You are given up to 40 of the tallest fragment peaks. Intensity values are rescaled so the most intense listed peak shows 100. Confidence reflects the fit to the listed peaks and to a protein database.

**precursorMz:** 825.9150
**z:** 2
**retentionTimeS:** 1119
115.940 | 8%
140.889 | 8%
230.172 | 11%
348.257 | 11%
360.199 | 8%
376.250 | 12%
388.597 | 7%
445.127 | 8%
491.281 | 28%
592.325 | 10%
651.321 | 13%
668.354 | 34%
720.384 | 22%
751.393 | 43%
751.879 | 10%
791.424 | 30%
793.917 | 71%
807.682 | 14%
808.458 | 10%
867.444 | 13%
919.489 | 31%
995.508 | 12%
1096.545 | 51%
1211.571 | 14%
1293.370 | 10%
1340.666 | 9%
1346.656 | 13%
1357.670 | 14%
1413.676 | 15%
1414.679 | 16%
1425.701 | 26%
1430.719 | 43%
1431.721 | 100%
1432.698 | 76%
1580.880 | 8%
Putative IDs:
1. [TMTpro]-ADTQAQPQM[Oxidation]QGR (high)
Modifications: a TMTpro tag on the N-terminus and oxidation on M9; Formula: C60[13C]7H112N20[15N]2O24S; Explained intensity: 39%; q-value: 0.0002
What each peak is:
precursor-CH4SO²⁺	793.917
y10-CH4SO	1096.545
b6	919.489
b5	791.424
b2	491.281
b4	720.384
y11-CH4SO	1211.571
y8-CH4SO	867.444
b1	376.250
y9-CH4SO	995.508
a1	348.257
b3	592.325
y3	360.199

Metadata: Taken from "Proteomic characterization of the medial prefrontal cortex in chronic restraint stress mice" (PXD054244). Organism of origin: Mus musculus. Experimental condition: material: medial prefrontal cortex. The protein sample was treated with trypsin for digestion. The instrument in this experiment was Orbitrap Fusion Lumos.